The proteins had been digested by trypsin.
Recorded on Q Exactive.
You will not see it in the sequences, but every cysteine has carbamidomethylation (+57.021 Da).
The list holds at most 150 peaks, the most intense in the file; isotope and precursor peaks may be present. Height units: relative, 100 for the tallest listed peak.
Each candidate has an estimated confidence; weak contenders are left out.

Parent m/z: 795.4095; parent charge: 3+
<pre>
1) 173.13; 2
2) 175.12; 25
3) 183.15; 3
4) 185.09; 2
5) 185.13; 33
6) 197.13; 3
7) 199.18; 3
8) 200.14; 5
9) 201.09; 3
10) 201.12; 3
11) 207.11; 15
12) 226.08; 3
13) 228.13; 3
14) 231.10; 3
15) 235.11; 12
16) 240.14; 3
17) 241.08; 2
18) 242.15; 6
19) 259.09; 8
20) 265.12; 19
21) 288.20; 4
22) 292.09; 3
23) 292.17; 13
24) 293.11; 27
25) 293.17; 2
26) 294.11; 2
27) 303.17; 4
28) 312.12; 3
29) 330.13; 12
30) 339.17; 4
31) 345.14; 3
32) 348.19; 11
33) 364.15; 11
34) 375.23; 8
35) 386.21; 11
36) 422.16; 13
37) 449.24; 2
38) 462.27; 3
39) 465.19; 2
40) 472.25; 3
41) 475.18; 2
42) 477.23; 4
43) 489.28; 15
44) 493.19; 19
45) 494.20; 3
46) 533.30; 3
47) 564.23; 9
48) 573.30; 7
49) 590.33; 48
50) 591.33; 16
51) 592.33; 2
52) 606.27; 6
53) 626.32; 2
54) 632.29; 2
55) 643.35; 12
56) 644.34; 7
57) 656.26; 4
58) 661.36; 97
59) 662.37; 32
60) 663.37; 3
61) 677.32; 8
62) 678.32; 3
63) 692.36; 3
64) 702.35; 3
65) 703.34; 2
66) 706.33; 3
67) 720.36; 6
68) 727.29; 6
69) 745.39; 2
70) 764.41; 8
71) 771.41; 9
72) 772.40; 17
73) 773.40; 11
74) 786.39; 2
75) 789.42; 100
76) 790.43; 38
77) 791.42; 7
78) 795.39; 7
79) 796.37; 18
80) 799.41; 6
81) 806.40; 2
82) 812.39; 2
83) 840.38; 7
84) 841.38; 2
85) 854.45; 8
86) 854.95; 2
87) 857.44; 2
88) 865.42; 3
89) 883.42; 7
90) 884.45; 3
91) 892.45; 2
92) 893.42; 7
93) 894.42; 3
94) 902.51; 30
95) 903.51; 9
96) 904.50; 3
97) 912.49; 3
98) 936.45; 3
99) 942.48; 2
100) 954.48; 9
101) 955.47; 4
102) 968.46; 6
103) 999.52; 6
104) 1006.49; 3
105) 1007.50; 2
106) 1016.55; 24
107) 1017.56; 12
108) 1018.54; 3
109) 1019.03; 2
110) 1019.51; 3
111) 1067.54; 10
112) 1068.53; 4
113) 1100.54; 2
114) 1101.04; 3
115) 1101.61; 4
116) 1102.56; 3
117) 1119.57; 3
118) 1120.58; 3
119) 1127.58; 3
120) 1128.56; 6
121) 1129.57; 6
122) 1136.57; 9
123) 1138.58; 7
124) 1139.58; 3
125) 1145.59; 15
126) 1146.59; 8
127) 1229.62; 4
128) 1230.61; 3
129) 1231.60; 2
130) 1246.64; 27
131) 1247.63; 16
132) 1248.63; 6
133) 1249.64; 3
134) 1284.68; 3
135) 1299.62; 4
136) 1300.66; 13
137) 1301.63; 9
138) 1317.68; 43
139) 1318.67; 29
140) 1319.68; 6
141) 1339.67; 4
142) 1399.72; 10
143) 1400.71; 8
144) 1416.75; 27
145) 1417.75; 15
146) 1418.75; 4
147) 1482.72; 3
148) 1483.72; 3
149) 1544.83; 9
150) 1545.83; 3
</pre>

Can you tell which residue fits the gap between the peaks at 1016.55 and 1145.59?
Taking the difference yields 129.04, in agreement with glutamate (E), residue mass 129.04.

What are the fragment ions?
- 173.13: internal SI-CO
- 175.12: y1
- 185.13: b2
- 200.14: internal NL-CO
- 201.09: internal EA
- 201.12: internal SI
- 207.11: internal AY-CO
- 228.13: internal NL
- 231.10: internal TE
- 235.11: internal AY
- 241.08: internal EE-H2O
- 242.15: internal LQ
- 259.09: internal EE
- 265.12: internal YE-CO
- 288.20: y2
- 292.17: internal YK
- 293.11: internal YE
- 293.17: internal YK M+1
- 294.11: internal YE M+1
- 312.12: internal EEA-H2O
- 330.13: internal EEA
- 345.14: internal TEN
- 348.19: b3
- 364.15: internal AYE
- 375.23: y3
- 386.21: y7-H2O++
- 422.16: internal YEE
- 449.24: a4
- 462.27: internal AYKV
- 472.25: y4-NH3
- 477.23: b4
- 489.28: y4
- 493.19: internal AYEE
- 494.20: internal AYEE M+1
- 573.30: y10++
- 590.33: y5
- 591.33: y5 M+1
- 592.33: y5 M+2
- 606.27: b5
- 643.35: y6-H2O
- 644.34: y6-NH3
- 661.36: y6
- 662.37: y6 M+1
- 663.37: y6 M+2
- 677.32: b6
- 678.32: b6 M+1
- 764.41: y14-NH3++
- 771.41: y7-H2O
- 772.40: y7-NH3
- 773.40: y7-NH3 M+1
- 789.42: y7
- 790.43: y7 M+1
- 840.38: b7
- 841.38: b7 M+1
- 854.45: y15++
- 854.95: y15++ M+1
- 902.51: y8
- 903.51: y8 M+1
- 968.46: b8
- 999.52: y9-NH3
- 1016.55: y9
- 1017.56: y9 M+1
- 1067.54: b9
- 1100.54: y19++
- 1101.04: y19++ M+1
- 1120.58: b10-H2O
- 1127.58: y10-H2O
- 1128.56: y10-NH3
- 1129.57: y10-NH3 M+1
- 1138.58: b10
- 1139.58: b10 M+1
- 1145.59: y10
- 1146.59: y10 M+1
- 1229.62: y11-NH3
- 1246.64: y11
- 1247.63: y11 M+1
- 1248.63: y11 M+2
- 1249.64: y11 M+3
- 1300.66: y12-NH3
- 1317.68: y12
- 1318.67: y12 M+1
- 1319.68: y12 M+2
- 1399.72: y13-NH3
- 1400.71: y13-NH3 M+1
- 1416.75: y13
- 1417.75: y13 M+1
- 1418.75: y13 M+2
- 1482.72: b13
- 1483.72: b13 M+1
- 1544.83: y14
- 1545.83: y14 M+1

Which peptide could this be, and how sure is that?
#1 IAYEEAYKVATENLQATNSIR 99%

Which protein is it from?
14-3-3 domain-containing protein (DPMN_062437, A0A9D4C8W1), residues 146 to 166.

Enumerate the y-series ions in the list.
y1, y2, y3, y4, y5, y6, y7, y8, y9, y10, y11, y12, y13, y14, y15 and y19.